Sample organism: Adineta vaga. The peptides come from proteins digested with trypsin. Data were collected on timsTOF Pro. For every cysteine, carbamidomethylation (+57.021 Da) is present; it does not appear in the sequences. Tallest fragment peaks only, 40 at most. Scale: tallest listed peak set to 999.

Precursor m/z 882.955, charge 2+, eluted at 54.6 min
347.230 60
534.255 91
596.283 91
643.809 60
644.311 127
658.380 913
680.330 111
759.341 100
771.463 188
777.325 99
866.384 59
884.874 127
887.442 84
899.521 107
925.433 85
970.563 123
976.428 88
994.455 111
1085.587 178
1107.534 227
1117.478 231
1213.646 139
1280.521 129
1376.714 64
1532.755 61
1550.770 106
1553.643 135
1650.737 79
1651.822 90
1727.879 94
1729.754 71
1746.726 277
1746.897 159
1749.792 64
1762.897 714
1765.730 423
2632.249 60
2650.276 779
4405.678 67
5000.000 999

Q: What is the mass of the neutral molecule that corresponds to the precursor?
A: Multiplying (m/z − 1.00728) by 2 gives a neutral mass of 1763.895 Da.

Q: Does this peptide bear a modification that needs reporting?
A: Nope.

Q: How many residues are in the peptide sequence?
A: Residues: 16.

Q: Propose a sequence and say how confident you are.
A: {"VTSTYQDAQIPDVISK": "99%"}

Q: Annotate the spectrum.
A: 347.230 = y(3); 658.380 = y(6); 771.463 = y(7); 899.521 = y(8); 970.563 = y(9); 1085.587 = y(10); 1213.646 = y(11); 1376.714 = y(12); 680.330 = b(6); 866.384 = b(8); 994.455 = b(9); 1107.534 = b(10); 534.255 = b(5)-18

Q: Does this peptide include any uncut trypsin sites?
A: No site was missed.

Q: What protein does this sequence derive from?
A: Pep3/Vps18 beta-propeller domain-containing protein (XAT740_LOCUS11737, A0A814EQ00, Adineta ricciae), residues 143 to 158 (not unique: other genes encoding it, 1).

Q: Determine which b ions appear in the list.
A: b6, b8, b9 and b10.